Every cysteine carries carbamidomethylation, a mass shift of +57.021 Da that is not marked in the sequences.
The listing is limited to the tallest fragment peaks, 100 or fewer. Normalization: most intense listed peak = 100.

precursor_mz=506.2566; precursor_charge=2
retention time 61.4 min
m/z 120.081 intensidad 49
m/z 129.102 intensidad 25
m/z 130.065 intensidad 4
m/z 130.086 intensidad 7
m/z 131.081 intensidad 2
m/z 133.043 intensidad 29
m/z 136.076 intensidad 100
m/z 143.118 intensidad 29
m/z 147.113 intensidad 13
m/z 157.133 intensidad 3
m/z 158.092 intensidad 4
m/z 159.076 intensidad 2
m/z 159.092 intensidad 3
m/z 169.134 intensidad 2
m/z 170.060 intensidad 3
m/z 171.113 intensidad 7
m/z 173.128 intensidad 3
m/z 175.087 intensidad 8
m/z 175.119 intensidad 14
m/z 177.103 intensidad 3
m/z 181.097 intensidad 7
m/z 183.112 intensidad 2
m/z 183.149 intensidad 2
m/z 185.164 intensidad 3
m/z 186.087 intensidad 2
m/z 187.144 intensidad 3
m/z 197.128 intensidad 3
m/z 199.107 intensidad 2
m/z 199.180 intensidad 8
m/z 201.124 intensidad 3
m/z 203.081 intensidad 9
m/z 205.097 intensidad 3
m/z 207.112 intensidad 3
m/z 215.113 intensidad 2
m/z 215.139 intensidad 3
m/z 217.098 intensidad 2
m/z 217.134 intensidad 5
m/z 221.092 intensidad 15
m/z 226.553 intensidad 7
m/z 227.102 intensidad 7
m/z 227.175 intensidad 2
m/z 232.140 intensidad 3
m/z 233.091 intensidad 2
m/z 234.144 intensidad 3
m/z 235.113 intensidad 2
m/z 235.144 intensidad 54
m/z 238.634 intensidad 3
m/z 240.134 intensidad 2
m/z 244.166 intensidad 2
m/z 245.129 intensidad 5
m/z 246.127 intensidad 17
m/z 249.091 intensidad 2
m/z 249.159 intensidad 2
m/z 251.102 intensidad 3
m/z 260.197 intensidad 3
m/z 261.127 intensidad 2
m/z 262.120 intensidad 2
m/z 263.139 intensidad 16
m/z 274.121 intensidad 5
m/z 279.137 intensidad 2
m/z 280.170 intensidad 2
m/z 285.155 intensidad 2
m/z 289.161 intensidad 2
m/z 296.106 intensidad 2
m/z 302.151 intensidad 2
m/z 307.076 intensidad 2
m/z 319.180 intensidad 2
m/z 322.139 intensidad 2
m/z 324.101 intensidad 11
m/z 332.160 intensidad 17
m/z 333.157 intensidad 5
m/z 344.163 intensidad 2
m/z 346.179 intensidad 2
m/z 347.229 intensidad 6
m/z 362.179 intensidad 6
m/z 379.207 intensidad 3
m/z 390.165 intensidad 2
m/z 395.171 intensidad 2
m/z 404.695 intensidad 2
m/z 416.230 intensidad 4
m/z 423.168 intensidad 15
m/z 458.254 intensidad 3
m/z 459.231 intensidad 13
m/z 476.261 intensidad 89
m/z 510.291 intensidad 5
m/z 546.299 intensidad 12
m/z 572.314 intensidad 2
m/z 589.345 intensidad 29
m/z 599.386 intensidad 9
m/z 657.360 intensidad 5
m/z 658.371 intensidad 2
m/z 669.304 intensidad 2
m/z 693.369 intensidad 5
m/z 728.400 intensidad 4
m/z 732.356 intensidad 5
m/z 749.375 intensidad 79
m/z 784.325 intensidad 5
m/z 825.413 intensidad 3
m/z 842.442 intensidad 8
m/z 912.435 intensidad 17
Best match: VYCIPFGR, 0.99
Modifications: only the fixed ones
Formula: C47H70N12O11S
Bond coverage: 7 of 7
From protein: Uncharacterized protein (Ferpe_0376, H9UAH3)
Residues: 341-348
Fragment annotation:
136.076 immonium Y
476.261 y4+
749.375 y6+
235.144 a2+
120.081 immonium F
133.043 immonium C(cam)
589.345 y5+
246.127 internal CI-CO
912.435 y7+
263.139 b2+
423.168 b3+
175.119 y1+
459.231 y4-NH3+
324.101 internal YC
362.179 y3-NH3+
274.121 internal CI
245.129 b2-H2O+
732.356 y6-NH3+
158.092 y1-NH3+
177.103 internal FG-CO
232.140 y2+
458.254 y4-H2O+
205.097 internal FG
379.207 y3+
238.634 y4++
395.171 a3+
302.151 internal PFG
296.106 internal YC-CO
215.113 y2-NH3+
572.314 y5-NH3+
Likely co-fragmented peptide: GLNAFYSIK, 2+, precursor 506.78. Ions: y1+ 147.113, b2+ 171.113, y2+ 260.197, b3+ 285.155, y3+ 347.229, y4+ 510.291, y5+ 657.360, y6+ 728.400, y7+ 842.442

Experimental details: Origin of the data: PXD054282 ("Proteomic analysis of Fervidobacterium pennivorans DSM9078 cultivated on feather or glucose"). This sample is of Fervidobacterium pennivorans DSM 9078 origin. Recorded for this sample: strain: DSM 9078; genome: CP003260. Enzyme: trypsin. Recorded on Orbitrap Exploris 480.